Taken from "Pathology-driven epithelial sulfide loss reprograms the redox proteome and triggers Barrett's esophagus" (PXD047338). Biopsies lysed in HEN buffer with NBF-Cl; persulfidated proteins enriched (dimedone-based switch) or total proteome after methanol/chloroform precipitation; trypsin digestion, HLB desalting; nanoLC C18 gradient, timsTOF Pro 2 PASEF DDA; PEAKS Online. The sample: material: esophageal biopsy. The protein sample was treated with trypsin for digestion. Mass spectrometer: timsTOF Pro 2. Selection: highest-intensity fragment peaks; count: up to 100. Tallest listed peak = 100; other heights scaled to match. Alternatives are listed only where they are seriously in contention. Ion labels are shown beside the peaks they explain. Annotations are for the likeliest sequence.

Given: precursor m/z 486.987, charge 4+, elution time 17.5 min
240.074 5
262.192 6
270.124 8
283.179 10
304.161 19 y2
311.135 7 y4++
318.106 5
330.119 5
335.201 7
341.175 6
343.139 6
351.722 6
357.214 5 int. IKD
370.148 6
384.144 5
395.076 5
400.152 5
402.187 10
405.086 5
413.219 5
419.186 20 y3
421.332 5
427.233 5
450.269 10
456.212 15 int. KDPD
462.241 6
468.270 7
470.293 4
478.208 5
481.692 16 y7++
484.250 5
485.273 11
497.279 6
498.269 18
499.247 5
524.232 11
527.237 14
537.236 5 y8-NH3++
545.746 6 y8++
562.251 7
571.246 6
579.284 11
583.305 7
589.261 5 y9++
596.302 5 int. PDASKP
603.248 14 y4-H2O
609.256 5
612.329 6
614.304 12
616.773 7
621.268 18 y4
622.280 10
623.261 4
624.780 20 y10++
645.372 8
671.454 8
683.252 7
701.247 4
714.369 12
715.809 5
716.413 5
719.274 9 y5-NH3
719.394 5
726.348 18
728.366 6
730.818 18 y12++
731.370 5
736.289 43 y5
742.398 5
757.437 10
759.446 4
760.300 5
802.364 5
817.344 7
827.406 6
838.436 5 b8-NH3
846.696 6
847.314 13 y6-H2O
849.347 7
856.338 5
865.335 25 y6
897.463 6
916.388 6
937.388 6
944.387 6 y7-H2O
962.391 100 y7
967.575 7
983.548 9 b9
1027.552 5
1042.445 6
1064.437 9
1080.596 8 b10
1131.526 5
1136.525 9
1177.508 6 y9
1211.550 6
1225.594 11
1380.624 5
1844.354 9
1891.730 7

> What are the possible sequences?
KIKDPDASKPEDW[+15.9949]DER
Probability correct: 90%

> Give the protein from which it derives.
Calreticulin (CALR, P27797), residues 207 to 222.

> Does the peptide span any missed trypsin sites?
2, after K1 and K3.

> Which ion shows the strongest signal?
Identity of m/z 962.391: y7 - the last 7 residues (PEDWDER), charge 1+.